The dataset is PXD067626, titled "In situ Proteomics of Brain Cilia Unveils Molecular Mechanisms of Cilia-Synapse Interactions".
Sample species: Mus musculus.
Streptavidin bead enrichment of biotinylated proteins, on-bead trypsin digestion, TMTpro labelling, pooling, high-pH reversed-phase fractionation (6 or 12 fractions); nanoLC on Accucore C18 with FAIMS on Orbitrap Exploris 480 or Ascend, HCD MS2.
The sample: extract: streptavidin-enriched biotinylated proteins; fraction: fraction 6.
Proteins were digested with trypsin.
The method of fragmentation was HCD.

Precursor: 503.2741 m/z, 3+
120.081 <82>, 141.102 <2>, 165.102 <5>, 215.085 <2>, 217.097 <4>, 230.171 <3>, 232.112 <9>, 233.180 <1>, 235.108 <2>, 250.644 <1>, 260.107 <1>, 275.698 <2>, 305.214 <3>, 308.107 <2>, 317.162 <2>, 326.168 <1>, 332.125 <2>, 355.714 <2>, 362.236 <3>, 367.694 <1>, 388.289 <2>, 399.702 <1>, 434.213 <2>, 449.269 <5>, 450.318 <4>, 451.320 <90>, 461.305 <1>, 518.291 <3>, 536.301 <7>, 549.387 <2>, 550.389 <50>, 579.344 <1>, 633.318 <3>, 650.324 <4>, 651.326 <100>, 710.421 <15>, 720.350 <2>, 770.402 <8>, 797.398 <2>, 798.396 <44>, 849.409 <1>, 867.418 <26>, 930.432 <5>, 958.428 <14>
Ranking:
- (+304.21)-GSSDFC(+57.02)VK(+304.21) 0.99
PTMs: a TMTpro tag on the N-terminus, carbamidomethylation on C6 and a TMTpro tag on K8
Mass error: +0.5 ppm
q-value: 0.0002
Organism: Mus musculus
Precursor neutral mass: 1506.800 Da
Order taken from the database: none
Ions assigned:
y1: 451.320
y2: 550.389
y2++: 275.698
y3: 710.421
y3++: 355.714
b1: 362.236
b2: 449.269
b3: 536.301
b4: 651.326
b5: 798.396
b6: 958.428
b3-H2O: 518.291
b4-H2O: 633.318
a5: 770.402
a6: 930.432
int(C(+57.02)V-CO): 232.112
int(C(+57.02)V): 260.107
int(FC(+57.02)): 308.107
imm(F): 120.081
cleaved tag: 305.214